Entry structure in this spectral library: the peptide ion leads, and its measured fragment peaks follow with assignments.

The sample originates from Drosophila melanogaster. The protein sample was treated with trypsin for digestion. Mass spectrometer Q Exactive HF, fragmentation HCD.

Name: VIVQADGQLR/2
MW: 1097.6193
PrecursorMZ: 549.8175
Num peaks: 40
84.045 6 Q-NH3 immonium
84.082 8
86.097 67 L/I immonium
101.072 10 Q immonium
102.056 6
110.072 19
117.103 11
120.081 7
129.103 7
136.064 6
136.076 32
147.113 8
174.056 8
175.120 16 y1
185.165 96 a2
191.083 7
211.108 7
213.160 86 b2
218.339 6
228.135 27 internal-VQ
237.124 88
265.119 31
288.204 12 y2
299.174 6 internal-VQA
303.479 17
312.230 6 b3
336.156 21
385.202 12 y7-H2O++
473.283 41 y4
474.275 10
543.289 37
588.312 26 y5
656.370 24
659.349 95 y6
727.411 80
769.398 10 y7-H2O
770.381 21 y7-NH3
775.378 9
787.408 66 y7
886.477 100 y8
Conf.: 0.99

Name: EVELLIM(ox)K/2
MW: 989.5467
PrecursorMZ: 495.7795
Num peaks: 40
72.081 14 V immonium
84.045 10 E-H2O immonium
86.097 100 L/I immonium
102.056 30 a1
129.103 8 y1-H2O
147.113 8 y1
173.128 15
175.120 7
183.113 45
185.164 9
197.130 6
201.124 60 a2
211.108 17 b2-H2O
217.455 15
229.119 11 b2
230.149 10 y2-CH4SO
247.111 61
261.127 7 internal-IM(ox)
275.106 51
294.148 50 y2
303.465 18
303.507 10
340.150 22 b3-H2O
343.233 9 y3-CH4SO
358.162 8 b3
388.192 8
402.247 11
407.231 34 y3
425.240 9
453.236 9 b4-H2O
456.317 15 y4-CH4SO
503.294 34 y4-NH3
520.317 33 y4
569.405 8 y5-CH4SO
602.363 52
633.396 20 y5
698.445 12 y6-CH4SO
715.449 42
762.443 17 y6
876.463 17
Conf.: 0.99